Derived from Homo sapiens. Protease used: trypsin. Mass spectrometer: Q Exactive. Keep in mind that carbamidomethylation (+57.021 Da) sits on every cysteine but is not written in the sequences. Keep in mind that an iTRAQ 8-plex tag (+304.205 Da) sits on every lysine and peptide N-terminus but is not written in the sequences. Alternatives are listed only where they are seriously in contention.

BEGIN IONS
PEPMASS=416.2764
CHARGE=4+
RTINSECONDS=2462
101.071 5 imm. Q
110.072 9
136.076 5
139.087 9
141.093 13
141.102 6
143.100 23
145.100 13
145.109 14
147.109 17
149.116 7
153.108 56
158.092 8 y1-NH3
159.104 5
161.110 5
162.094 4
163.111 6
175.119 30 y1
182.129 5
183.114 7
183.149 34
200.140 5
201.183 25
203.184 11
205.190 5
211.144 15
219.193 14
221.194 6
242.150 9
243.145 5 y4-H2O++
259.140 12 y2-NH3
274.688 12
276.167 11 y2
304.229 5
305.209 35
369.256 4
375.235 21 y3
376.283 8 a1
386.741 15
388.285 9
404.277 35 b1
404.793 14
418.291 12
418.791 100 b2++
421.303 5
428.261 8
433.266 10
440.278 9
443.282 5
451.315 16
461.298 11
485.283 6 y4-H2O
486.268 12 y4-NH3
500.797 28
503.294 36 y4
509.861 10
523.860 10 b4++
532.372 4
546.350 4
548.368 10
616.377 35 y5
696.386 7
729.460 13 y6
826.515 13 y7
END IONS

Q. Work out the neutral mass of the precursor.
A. 1661.076 Da. Working: subtract the proton mass 1.00728 from the m/z, then multiply by 4.

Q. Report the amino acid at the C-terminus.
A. Residue: arginine (R).

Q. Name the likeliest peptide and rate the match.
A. VKPLLQVTR - very strong, 99%